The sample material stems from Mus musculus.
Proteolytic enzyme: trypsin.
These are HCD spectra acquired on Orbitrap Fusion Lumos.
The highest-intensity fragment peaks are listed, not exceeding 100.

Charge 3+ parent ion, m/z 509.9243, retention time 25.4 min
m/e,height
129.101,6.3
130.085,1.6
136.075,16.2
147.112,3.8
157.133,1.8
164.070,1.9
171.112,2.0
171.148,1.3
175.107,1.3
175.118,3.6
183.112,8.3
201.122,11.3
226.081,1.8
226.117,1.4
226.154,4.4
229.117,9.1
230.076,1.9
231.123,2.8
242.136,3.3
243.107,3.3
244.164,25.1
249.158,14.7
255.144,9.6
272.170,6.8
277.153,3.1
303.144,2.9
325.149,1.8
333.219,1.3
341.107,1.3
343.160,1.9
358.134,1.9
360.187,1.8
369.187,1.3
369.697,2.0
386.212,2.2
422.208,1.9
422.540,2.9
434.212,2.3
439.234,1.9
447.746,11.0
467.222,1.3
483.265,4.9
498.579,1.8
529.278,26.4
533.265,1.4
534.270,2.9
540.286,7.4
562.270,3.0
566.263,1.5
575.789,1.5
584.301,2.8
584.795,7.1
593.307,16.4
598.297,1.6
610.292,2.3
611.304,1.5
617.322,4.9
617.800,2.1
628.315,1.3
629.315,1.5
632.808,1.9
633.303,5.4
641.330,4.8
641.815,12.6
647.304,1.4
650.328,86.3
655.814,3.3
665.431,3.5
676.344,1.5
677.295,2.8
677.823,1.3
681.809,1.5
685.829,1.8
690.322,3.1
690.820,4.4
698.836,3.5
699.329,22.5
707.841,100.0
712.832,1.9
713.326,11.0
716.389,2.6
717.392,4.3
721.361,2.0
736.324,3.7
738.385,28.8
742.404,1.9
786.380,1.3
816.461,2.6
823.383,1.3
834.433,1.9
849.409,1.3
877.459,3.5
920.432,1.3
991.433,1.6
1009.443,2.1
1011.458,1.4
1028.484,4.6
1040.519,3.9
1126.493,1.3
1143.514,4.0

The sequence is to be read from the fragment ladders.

Precursor: m/z 509.9243; charge: 3+; neutral mass: 1526.751 Da.

y ladder, read from the C-terminal end, beginning with water plus a proton (19.018):
y1 175.118: +156.100 = R
y2 272.170: +97.052 = P
y3 386.212: +114.042 = N
y4 483.265: +97.053 = P
y5 540.286: +57.021 = G
y6 641.330: +101.044 = T
y7 738.385: +97.055 = P
Interval from the last y ion to the full peptide (MH+): 789.37 = residues left unassigned

b series, reading in from the N-terminus, initial value a proton (1.007):
b2 229.117: +228.110 = a mass that would fit D + L/I, or E + V, or M + P
b3 343.160: +114.043 = N

From b 343.160, y 738.385 and the neutral mass: 447.22 = residues left unassigned

Partial sequence: [gap 228.110]N[gap 447.22]PTGPNPR.

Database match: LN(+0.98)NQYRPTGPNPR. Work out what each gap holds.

228.110: LN(+0.98), 228.111 by calculation
447.22: QYR, 447.223 by calculation
Whole peptide: calculated 1526.759 Da, measured 1526.751.

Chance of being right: 99%
Peak assignments:
  175.118 y_1
  272.170 y_2
  386.212 y_3
  483.265 y_4
  242.136 y_4++
  540.286 y_5
  641.330 y_6
  738.385 y_7
  369.697 y_7++
  447.746 y_8++
  529.278 y_9++
  593.307 y_10++
  650.328 y_11++
  707.841 y_12++
  229.117 b_2
  343.160 b_3
  255.144 y_2-NH3
  369.187 y_3-NH3
  721.361 y_7-NH3
  877.459 y_8-NH3
  439.234 y_8-NH3++
  1040.519 y_9-NH3
  584.301 y_10-H2O++
  584.795 y_10-NH3++
  641.815 y_11-NH3++
  698.836 y_12-H2O++
  699.329 y_12-NH3++
  325.149 b_3-H2O
  201.122 a_2
  230.076 N(+0.98)N internal
  243.107 NQ internal
  358.134 N(+0.98)NQ internal
  467.222 PTGPN internal
  562.270 NQYR internal
  136.075 Y immonium